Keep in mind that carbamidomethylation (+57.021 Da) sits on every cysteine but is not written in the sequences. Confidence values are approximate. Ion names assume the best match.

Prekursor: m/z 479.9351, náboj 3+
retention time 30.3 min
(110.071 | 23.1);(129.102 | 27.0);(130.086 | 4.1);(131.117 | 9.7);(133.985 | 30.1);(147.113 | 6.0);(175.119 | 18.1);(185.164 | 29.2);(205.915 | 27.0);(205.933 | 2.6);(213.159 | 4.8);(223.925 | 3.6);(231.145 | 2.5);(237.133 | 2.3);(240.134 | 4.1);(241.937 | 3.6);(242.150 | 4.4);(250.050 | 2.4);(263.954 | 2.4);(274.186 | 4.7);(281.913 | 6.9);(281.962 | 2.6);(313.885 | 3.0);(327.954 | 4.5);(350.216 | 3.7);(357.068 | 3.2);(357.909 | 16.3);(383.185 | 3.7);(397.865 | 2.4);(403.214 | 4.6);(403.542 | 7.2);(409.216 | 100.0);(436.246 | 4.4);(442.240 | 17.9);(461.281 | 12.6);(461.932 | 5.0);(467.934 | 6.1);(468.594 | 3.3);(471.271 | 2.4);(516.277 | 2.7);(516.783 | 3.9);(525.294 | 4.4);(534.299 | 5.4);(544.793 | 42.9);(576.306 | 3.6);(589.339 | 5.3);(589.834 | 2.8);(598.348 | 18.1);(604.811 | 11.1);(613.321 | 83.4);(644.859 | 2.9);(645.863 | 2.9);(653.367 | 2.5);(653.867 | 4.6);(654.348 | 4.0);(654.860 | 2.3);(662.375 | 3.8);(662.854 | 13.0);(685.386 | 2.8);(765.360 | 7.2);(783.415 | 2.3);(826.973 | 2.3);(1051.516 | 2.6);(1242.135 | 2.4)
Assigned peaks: {"110.071": "imm H", "175.119": "y(1)", "185.164": "a(2)", "213.159": "b(2)", "231.145": "y(4)^2", "350.216": "b(3)", "409.216": "y(11)^3", "442.240": "y(12)^3", "461.281": "y(4)", "516.277": "y(9)^2", "544.793": "y(10)^2", "576.306": "y(5)", "604.811": "y(11)-NH3^2", "613.321": "y(11)^2", "654.348": "y(12)-NH3^2", "662.854": "y(12)^2"}
Likeliest peptide: LVHGREGLDSAKR
Match probability: 99%
Monoisotopic mass: 1436.7848 Da
Error: -0.9 ppm
Explained intensity: 56%
Cleavages seen: 7 of 12
Organism: Homo sapiens
Observed mass: 1436.783 Da
Stretches of unproven order: R5-L8, S10-K12

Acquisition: Species listed for the study: Homo sapiens and Mus musculus. Cleaved with trypsin. Data acquired on Q Exactive.